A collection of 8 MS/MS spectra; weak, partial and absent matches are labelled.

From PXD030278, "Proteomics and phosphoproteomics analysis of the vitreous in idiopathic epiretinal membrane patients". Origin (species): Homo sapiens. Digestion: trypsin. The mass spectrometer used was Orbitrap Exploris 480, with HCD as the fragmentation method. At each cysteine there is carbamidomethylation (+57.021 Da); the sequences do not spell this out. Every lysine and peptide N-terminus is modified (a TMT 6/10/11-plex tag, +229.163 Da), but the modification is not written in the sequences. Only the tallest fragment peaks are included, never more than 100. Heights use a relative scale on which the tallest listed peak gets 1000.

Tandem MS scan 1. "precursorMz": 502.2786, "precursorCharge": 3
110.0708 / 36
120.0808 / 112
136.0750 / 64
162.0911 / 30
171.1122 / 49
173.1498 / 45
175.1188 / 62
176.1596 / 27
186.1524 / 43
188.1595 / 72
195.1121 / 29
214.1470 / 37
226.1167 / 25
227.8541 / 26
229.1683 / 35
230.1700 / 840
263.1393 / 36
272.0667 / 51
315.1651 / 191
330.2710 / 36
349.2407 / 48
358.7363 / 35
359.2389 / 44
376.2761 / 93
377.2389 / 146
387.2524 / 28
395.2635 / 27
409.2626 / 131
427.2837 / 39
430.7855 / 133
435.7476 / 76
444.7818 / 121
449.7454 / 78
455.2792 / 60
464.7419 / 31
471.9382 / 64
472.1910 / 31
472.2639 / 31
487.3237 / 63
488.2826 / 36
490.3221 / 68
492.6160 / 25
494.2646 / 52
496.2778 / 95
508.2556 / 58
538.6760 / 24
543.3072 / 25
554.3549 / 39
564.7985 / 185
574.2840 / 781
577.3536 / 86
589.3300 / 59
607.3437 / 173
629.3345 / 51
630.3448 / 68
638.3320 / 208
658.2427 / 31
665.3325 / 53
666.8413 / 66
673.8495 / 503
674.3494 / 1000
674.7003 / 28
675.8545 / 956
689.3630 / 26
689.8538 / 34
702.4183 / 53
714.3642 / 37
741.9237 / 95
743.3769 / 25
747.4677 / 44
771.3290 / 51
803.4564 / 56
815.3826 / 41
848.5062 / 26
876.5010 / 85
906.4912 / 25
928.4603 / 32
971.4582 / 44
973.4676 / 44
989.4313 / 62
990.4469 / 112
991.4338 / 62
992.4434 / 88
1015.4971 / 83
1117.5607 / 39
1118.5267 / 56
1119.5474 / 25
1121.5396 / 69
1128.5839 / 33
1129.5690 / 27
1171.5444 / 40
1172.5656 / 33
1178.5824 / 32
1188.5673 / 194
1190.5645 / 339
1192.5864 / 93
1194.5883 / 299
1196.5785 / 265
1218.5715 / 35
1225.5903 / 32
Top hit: no peptide assigned

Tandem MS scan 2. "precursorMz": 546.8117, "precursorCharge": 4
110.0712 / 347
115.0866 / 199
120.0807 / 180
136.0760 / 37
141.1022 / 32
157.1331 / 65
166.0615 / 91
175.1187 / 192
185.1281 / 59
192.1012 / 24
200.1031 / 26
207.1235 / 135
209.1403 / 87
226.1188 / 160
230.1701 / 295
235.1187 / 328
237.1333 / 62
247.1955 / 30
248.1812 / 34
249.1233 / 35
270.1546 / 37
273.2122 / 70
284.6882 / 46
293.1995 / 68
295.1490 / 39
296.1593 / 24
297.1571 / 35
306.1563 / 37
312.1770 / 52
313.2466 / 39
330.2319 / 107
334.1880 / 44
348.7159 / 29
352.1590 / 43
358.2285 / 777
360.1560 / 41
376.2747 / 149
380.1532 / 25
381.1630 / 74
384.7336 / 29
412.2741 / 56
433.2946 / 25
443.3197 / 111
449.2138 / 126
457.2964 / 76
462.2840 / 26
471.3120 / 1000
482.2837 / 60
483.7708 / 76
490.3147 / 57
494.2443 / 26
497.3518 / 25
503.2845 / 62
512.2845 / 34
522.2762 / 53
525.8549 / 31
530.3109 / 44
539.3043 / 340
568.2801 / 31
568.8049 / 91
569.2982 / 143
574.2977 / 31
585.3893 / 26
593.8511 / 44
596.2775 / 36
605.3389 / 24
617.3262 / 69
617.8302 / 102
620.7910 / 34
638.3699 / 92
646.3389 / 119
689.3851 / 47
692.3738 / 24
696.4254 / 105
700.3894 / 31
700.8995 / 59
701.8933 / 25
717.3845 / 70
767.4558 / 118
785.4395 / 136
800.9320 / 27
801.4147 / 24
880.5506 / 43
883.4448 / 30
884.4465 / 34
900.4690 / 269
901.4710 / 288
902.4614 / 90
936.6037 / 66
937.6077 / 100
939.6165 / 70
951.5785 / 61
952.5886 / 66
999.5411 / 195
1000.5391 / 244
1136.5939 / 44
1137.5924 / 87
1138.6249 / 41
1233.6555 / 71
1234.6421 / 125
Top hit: QLPQALAPHVDFVGGLHR (prob. 99%)
Mods: only the fixed ones
Bond coverage: 15 of 17
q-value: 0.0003
Taxon: Homo sapiens
Annotation: 175.1187 y1, 312.1770 y2, 482.2837 y4, 539.3043 y5, 270.1546 y5++, 638.3699 y6, 785.4395 y7, 900.4690 y8, 999.5411 y9, 1136.5939 y10, 568.8049 y10++, 1233.6555 y11, 617.3262 y11++, 358.2285 b1, 471.3120 b2, 696.4254 b4, 767.4558 b5, 880.5506 b6, 951.5785 b7, 700.3894 b11++, 295.1490 y2-NH3, 522.2762 y5-NH3, 883.4448 y8-NH3, 330.2319 a1, 443.3197 a2, 157.1331 internal-AL-CO, 185.1281 internal-AL, 200.1031 internal-QA, 207.1235 internal-PH-CO, 209.1403 internal-HV-CO, 226.1188 internal-PQ, 235.1187 internal-PH, 237.1333 internal-HV, 297.1571 internal-PQA, 306.1563 internal-APH, 334.1880 internal-PHV, 352.1590 internal-HVD, 449.2138 internal-PHVD, 596.2775 internal-PHVDF, 110.0712 H immonium, 120.0807 F immonium, 230.1701 intact tag, 617.8302 y11++ 13C, 884.4465 y8-NH3 13C, 901.4710 y8 13C, 952.5886 b7 13C, 1000.5391 y9 13C

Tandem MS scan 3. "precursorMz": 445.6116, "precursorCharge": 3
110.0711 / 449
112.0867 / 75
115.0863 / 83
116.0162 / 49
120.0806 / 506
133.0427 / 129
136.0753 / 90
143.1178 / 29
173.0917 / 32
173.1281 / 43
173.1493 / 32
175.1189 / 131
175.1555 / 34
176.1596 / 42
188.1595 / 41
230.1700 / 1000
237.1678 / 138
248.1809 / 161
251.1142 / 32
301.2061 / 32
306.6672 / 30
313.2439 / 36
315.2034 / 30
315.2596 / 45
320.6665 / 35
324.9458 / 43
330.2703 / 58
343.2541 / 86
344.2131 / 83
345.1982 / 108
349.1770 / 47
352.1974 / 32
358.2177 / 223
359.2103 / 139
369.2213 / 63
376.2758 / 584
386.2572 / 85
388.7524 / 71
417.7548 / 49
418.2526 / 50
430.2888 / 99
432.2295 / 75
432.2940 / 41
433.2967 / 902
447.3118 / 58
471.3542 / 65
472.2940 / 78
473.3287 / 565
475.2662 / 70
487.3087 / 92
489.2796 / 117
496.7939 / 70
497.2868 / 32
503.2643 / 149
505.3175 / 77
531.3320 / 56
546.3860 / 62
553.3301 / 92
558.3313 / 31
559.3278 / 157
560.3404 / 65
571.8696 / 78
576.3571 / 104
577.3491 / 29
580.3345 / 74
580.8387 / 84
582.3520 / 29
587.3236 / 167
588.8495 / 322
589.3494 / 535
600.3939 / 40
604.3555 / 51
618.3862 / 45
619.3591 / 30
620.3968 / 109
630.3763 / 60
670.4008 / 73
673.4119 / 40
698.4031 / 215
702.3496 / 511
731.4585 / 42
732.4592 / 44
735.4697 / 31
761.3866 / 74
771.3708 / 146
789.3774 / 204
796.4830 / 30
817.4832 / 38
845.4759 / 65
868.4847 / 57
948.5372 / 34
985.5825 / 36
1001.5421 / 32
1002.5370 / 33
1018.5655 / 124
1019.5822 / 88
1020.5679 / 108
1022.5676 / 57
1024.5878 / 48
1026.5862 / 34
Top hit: LSQ[+0.9840]RFPK (prob. 99%)
Mods: deamidation on Q3
Bond coverage: 6 of 6
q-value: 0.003
Taxon: Homo sapiens
Annotation: 376.2758 y1, 473.3287 y2, 237.1678 y2++, 620.3968 y3, 388.7524 y4++, 496.7939 y6++, 343.2541 b1, 430.2888 b2, 559.3278 b3, 358.2177 b4++, 698.4031 b4-NH3, 845.4759 b5-NH3, 315.2596 a1, 531.3320 a3, 112.0867 R-NH3 immonium, 120.0806 F immonium, 230.1700 intact tag

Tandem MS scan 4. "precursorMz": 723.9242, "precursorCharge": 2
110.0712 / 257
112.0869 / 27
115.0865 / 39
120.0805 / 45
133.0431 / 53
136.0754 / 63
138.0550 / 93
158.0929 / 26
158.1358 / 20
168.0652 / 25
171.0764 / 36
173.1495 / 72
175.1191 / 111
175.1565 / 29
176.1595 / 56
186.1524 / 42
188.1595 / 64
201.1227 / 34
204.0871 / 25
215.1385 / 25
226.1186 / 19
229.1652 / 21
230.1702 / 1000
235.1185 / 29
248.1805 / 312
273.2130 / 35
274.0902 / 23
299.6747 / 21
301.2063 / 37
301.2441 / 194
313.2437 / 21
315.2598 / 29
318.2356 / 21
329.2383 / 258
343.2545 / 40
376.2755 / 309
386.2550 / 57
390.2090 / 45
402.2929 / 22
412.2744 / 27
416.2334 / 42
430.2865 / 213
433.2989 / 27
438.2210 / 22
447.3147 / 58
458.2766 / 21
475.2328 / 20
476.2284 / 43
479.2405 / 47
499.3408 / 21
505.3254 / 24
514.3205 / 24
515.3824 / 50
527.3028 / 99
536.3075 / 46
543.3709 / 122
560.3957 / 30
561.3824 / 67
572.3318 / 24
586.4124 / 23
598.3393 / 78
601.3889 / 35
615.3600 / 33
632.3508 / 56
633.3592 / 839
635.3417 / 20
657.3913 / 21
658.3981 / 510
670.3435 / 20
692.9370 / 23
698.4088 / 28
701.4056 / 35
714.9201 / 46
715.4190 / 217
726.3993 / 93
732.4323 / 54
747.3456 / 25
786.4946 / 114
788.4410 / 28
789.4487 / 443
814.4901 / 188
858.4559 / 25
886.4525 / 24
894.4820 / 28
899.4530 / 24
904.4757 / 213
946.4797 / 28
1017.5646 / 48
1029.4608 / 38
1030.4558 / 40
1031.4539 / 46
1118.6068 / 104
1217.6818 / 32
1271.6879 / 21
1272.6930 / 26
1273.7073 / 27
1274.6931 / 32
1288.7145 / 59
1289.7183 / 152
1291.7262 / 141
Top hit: VTLN[+0.9840]GVPCK (prob. 99%)
Mods: deamidation on N4
Bond coverage: 8 of 8
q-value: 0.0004
Taxon: Homo sapiens
Annotation: 376.2755 y1, 536.3075 y2, 633.3592 y3, 732.4323 y4, 789.4487 y5, 904.4757 y6, 1017.5646 y7, 1118.6068 y8, 329.2383 b1, 430.2865 b2, 543.3709 b3, 658.3981 b4, 715.4190 b5, 814.4901 b6, 412.2744 b2-H2O, 301.2441 a1, 402.2929 a2, 786.4946 a6, 714.9201 precursor-H2O++, 215.1385 internal-TL, 133.0431 C(cam) immonium, 230.1702 intact tag

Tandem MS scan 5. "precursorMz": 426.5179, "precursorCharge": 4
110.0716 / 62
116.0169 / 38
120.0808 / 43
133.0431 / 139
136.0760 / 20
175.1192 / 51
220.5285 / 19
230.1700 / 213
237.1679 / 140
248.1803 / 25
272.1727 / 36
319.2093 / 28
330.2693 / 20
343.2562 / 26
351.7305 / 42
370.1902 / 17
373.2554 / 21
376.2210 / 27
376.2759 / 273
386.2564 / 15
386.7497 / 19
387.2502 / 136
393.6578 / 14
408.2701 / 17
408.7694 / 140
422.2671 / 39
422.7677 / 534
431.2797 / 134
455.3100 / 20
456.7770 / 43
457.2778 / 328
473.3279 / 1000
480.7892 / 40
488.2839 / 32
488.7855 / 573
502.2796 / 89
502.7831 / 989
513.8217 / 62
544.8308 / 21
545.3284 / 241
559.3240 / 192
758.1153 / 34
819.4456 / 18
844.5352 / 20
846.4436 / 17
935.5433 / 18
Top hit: DKAACLLPK (prob. 99%)
Mods: only the fixed ones
Bond coverage: 7 of 8
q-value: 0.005
Taxon: Homo sapiens
Annotation: 376.2759 y1, 473.3279 y2, 237.1679 y2++, 351.7305 b2++, 387.2502 b3++, 844.5352 b4, 422.7677 b4++, 502.7831 b5++, 559.3240 b6++, 133.0431 C(cam) immonium, 230.1700 intact tag

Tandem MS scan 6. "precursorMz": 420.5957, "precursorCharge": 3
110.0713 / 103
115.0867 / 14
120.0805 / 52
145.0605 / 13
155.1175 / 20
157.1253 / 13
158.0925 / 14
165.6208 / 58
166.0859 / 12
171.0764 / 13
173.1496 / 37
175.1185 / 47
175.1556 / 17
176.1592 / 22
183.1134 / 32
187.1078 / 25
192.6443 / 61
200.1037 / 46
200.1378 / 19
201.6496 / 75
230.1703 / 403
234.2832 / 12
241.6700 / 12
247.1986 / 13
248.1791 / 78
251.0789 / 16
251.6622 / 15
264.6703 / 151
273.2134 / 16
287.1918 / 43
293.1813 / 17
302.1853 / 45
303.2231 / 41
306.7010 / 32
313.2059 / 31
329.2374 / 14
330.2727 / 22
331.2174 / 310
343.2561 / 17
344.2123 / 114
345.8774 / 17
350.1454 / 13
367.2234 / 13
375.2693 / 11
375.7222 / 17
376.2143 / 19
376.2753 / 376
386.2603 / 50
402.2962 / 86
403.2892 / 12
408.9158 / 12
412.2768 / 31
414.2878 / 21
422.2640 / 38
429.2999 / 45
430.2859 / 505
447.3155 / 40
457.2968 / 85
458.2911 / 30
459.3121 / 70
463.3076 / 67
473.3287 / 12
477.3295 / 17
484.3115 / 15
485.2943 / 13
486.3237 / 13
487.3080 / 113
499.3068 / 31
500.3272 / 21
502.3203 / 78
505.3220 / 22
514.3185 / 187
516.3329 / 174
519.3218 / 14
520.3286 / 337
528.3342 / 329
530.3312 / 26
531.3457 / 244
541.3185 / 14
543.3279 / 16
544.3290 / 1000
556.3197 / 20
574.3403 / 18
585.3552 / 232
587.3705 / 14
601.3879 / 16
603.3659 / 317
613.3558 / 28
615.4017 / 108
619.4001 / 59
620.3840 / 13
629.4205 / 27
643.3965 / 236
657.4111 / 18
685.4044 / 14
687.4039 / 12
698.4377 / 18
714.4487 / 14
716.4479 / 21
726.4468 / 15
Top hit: TVNIGST[-18.0106]K (prob. 60%); TVNIGS[-18.0106]TK (prob. 30%)
Positional isomers that this scan does not fully resolve.
Taxon: Homo sapiens
Annotation (first sequence): 376.2753 y1, 459.3121 y2, 603.3659 y4, 302.1853 y4++, 716.4479 y5, 331.2174 b1, 430.2859 b2, 544.3290 b3, 657.4111 b4, 528.3342 y3-H2O, 264.6703 y3-H2O++, 585.3552 y4-H2O, 293.1813 y4-H2O++, 698.4377 y5-H2O, 412.2768 b2-H2O, 303.2231 a1, 516.3329 a3, 629.4205 a4, 145.0605 internal-GS, 171.0764 internal-ST[-18.0106], 230.1703 intact tag

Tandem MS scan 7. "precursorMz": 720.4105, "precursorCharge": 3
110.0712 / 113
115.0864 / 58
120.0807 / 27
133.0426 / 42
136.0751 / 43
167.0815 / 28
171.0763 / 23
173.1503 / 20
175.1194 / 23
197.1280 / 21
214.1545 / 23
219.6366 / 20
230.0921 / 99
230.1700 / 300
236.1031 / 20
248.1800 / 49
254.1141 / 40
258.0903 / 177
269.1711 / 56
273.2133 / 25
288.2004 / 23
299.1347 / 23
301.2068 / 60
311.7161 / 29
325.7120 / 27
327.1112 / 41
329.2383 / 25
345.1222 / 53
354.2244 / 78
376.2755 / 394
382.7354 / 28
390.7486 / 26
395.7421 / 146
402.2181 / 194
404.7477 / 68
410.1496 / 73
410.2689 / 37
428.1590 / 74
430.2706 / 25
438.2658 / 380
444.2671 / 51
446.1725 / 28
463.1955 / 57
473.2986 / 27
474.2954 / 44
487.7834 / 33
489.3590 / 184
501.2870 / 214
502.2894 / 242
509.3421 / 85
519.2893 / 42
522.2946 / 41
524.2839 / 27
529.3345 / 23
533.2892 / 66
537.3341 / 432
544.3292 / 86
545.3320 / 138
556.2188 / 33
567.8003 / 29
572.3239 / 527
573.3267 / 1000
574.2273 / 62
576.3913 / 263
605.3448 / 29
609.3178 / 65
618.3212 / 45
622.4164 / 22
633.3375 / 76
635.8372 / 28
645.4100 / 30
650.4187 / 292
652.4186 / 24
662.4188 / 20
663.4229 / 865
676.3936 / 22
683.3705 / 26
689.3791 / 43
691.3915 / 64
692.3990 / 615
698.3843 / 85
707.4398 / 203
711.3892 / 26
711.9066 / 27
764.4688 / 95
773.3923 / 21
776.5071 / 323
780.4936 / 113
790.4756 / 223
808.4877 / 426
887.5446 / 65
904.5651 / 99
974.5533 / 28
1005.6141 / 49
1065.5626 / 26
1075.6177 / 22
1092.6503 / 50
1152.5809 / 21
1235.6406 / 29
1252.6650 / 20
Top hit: AHVIGTPCSTQISSLK picked at isotope +2 (prob. 99%)
Mods: only the fixed ones
Bond coverage: 15 of 15
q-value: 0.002
Taxon: Homo sapiens
Annotation: 376.2755 y1, 489.3590 y2, 576.3913 y3, 663.4229 y4, 776.5071 y5, 904.5651 y6, 1005.6141 y7, 1092.6503 y8, 1252.6650 y9, 301.2068 b1, 438.2658 b2, 219.6366 b2++, 537.3341 b3, 269.1711 b3++, 650.4187 b4, 325.7120 b4++, 707.4398 b5, 354.2244 b5++, 808.4877 b6, 404.7477 b6++, 1065.5626 b8, 533.2892 b8++, 645.4100 y4-H2O, 1075.6177 y8-NH3, 790.4756 b6-H2O, 395.7421 b6-H2O++, 444.2671 b7-H2O++, 524.2839 b8-H2O++, 567.8003 b9-H2O++, 1235.6406 b10-H2O, 618.3212 b10-H2O++, 273.2133 a1, 410.2689 a2, 509.3421 a3, 780.4936 a6, 258.0903 internal-PC, 327.1112 internal-PCS-H2O, 345.1222 internal-PCS, 446.1725 internal-TPCS, 574.2273 internal-PCSTQ, 110.0712 H immonium, 133.0426 C(cam) immonium, 230.1700 intact tag

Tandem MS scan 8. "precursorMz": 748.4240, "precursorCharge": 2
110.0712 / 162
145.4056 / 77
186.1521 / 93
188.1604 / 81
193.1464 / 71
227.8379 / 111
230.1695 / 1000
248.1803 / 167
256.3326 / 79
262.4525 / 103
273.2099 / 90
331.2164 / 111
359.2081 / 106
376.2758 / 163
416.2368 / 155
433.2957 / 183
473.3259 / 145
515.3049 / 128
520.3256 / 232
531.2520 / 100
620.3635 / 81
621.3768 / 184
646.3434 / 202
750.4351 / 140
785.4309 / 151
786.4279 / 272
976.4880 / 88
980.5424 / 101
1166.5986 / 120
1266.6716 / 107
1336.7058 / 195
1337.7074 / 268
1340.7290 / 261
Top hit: EGVMVQTSGK picked at isotope +2 (prob. 98%)
Mods: only the fixed ones
Bond coverage: 8 of 9
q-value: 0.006
Taxon: Homo sapiens
Annotation: 376.2758 y1, 433.2957 y2, 520.3256 y3, 621.3768 y4, 359.2081 b1, 416.2368 b2, 515.3049 b3, 646.3434 b4, 331.2164 a1, 230.1695 intact tag